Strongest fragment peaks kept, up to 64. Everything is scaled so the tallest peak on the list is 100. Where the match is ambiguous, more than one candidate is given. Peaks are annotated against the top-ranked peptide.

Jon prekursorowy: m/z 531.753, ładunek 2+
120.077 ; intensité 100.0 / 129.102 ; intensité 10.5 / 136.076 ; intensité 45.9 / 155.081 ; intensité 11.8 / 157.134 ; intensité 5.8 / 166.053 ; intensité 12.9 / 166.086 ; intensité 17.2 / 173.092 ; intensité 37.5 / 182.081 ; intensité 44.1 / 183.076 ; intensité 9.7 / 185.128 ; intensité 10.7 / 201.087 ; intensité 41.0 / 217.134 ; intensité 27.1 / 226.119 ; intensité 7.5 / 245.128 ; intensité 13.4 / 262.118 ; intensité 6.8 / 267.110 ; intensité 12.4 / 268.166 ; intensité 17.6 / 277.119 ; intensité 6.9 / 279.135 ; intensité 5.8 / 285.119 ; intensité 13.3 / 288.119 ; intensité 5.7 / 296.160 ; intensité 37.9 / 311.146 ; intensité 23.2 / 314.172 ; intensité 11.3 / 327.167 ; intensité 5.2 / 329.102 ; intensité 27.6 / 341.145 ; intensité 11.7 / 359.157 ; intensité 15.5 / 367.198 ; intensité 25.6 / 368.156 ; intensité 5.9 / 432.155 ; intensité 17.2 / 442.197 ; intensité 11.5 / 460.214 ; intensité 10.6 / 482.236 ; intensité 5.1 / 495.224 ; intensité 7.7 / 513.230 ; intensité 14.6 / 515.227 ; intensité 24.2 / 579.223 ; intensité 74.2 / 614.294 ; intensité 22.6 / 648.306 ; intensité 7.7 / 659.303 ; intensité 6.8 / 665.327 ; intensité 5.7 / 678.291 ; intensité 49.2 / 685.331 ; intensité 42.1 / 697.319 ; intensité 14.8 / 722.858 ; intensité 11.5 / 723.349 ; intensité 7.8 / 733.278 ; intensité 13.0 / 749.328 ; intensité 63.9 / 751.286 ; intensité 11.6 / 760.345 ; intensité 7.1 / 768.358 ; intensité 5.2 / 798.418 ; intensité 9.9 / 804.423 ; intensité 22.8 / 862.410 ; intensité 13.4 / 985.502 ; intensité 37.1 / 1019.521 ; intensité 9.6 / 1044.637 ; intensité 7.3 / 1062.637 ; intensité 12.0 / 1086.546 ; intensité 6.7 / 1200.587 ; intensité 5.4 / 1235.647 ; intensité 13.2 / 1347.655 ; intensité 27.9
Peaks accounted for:
y2 +EH	285.119
y3 +M(+15.99)	432.155
y4 +F	579.223
y5 +V	678.291
y6 +A	749.328
y7 +I	862.410
b2 +EA	201.087
b3 +I	314.172
y2-H2O	267.110
y3-CH4SO	368.156
y4-CH4SO	515.227
y5-CH4SO	614.294
y6-CH4SO	685.331
y7-CH4SO	798.418
b2-H2O	183.076
b3-H2O	296.160
b4-H2O	367.198
a2	173.092
Top candidate: EAIAVFM(+15.99)EH - firm, 99%
Modified residues: oxidation on M7
Elemental formula: C47H71N11O15S
Calculated monoisotopic mass: 1061.4852 Da
Intensity explained: 42%
Bond coverage: 6 of 8
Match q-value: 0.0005
Source protein: Guanylate-binding protein 4 (GBP4, Q96PP9)
Position in protein: 377-385
Observed mass: 1061.491 Da
Residues whose order the peaks leave open: E1-A2, E8-H9

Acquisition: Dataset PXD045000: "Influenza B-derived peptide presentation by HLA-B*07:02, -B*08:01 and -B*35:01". The origin of the sample is Homo sapiens. Protease digestion: not performed. Acquisition instrument: Q Exactive.